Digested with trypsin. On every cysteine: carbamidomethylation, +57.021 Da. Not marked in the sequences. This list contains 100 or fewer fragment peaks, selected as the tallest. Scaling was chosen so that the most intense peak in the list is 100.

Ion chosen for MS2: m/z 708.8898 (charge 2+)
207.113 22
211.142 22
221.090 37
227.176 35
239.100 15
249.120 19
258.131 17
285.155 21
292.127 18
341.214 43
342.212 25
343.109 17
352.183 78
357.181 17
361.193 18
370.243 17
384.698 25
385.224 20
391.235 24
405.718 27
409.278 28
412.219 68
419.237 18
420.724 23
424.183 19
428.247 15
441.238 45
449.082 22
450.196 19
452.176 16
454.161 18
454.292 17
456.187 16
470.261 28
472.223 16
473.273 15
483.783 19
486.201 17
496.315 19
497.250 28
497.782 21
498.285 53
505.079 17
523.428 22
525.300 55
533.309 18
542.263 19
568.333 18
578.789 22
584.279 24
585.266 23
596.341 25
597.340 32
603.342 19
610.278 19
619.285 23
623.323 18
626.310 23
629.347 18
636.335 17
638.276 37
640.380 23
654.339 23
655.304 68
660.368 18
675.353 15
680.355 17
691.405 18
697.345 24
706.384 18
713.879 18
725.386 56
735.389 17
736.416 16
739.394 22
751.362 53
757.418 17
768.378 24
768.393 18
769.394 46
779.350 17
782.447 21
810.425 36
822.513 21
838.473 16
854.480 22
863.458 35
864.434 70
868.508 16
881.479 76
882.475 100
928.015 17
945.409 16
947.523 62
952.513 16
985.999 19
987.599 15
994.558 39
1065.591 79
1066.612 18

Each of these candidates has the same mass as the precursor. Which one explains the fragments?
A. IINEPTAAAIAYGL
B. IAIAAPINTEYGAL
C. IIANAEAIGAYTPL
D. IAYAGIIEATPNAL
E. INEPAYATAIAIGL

Select A (IINEPTAAAIAYGL).

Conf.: 99%
Peak annotations: 1065.591 (b11) | 352.183 (y3) | 881.479 (b9) | 864.434 (b9-NH3) | 412.219 (PTAAA internal) | 947.523 (y10) | 525.300 (PTAAAI internal) | 341.214 (b3) | 994.558 (b10) | 810.425 (b8) | 227.176 (b2) | 863.458 (b9-H2O) | 470.261 (b4) | 739.394 (b7) | 292.127 (AYG internal)